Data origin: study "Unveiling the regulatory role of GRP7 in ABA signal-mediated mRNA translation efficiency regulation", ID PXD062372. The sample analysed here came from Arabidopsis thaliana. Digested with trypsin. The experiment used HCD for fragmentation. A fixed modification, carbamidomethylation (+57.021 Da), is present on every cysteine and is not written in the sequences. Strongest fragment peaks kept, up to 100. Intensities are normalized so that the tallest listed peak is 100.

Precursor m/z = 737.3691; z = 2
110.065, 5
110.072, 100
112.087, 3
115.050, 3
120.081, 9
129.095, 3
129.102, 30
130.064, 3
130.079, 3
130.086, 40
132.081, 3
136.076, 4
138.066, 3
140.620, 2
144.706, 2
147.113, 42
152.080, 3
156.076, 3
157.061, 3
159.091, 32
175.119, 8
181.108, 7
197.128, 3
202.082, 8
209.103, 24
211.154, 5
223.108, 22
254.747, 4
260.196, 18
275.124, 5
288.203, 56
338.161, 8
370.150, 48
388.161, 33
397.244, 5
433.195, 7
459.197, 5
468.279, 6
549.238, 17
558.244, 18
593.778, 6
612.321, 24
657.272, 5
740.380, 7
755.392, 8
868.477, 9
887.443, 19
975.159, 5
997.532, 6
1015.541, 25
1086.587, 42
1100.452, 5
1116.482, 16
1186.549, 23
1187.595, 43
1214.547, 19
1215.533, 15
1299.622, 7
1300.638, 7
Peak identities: {"y1 +K": 147.113, "y2 +I": 260.196, "y7": 755.392, "y8 +L": 868.477, "y9 +F": 1015.541, "y10 +A": 1086.587, "y11++ +H": 612.321, "b3 +SYH": 388.161, "b4 +A": 459.197, "b10++": 558.244, "b11 +V": 1214.547, "y1-H2O": 129.102, "y1-NH3": 130.086, "y9-H2O": 997.532, "b3-H2O": 370.150, "b10-H2O++": 549.238, "a2": 223.108, "a11": 1186.549, "internal HA-CO": 181.108, "internal HA": 209.103, "imm(H)": 110.072, "imm(F)": 120.081, "imm(Y)": 136.076}
Peptide call: SYHAFLASESVIK with a sodium ion in place of a proton (+21.982 Da) (unlocalised)
Assignment confidence: fairly high, 90%
Protein match: Large ribosomal subunit protein uL1y (RPL10AB, P59230) | Species: Arabidopsis thaliana | Observed mass: 1472.724 Da